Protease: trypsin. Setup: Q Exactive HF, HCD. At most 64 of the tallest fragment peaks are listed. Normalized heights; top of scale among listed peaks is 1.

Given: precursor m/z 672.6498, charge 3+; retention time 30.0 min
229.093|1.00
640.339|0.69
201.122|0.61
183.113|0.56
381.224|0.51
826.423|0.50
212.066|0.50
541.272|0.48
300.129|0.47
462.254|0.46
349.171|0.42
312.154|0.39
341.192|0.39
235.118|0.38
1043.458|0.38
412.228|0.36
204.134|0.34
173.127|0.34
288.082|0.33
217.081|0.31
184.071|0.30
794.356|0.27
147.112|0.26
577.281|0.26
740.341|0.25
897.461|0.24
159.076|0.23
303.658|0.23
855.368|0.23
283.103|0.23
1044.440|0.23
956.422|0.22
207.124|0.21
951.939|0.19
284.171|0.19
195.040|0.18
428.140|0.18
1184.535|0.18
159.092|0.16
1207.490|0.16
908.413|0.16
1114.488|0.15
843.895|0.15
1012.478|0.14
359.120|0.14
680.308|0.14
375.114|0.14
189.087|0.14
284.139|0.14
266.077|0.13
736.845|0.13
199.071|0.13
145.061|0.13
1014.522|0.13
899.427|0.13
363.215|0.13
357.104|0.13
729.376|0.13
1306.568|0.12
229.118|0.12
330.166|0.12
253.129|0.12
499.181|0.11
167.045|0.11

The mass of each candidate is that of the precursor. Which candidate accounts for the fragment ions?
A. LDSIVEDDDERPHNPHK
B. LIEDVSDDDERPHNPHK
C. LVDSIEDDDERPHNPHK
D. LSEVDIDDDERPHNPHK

D: LSEVDIDDDERPHNPHK. b and y ions with a match: 9 for A, 7 for B, 7 for C and 13 for D.

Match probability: 99%
Peak annotations:
b2	201.12
b2-18	183.11
y3	381.22
b3-18	312.15
a2	173.13
y13^2	794.36
y1	147.11
y16^2	951.94
y2	284.17
y15^2	908.41
y14^2	843.90
y11^2	680.31
y12^2	736.85
y8	1014.52
y3-18	363.22
y6	729.38
b3	330.17
Further peaks fit a co-eluting peptide: NNASTDYDLSDK (2+), giving b2 229.09, b3 300.13, y3 349.17, y4 462.25, y5 577.28, y6 740.34, y7 855.37, y8 956.42, y10 1114.49